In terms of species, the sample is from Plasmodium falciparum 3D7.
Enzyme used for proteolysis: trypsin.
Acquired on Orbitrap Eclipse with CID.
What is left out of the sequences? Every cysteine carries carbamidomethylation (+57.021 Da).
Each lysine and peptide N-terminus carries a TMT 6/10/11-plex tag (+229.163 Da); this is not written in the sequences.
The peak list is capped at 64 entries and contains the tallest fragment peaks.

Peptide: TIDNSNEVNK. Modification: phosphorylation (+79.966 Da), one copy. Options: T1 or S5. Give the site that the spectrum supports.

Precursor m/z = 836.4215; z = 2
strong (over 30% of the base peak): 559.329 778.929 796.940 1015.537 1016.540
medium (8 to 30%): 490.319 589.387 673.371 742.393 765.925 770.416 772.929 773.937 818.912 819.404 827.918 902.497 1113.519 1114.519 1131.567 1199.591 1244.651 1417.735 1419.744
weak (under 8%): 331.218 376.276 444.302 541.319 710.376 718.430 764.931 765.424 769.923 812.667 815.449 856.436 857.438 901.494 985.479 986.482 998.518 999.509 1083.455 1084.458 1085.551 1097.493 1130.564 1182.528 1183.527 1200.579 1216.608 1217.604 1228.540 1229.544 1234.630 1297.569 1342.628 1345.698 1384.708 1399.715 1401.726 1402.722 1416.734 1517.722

The site is S5, and the peptide is written TIDNS[Phospho]NEVNK. The modification must be on S5, not on T1, to fit b3 at 559.329, b4 at 673.371 and y7 at 1113.519.

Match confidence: 99%
Peak labels: 331.22 b1, 376.28 y1, 444.30 b2, 490.32 y2, 541.32 b3-18, 559.33 b3, 589.39 y3, 673.37 b4, 718.43 y4, 742.39 b5-98, 815.45 y5-17, 856.44 b6-98, 901.49 y6-98, 985.48 b7-98, 1015.54 y7-98, 1083.46 b7, 1084.46 b7 13C, 1113.52 y7, 1130.56 y8-98, 1182.53 b8, 1228.54 y8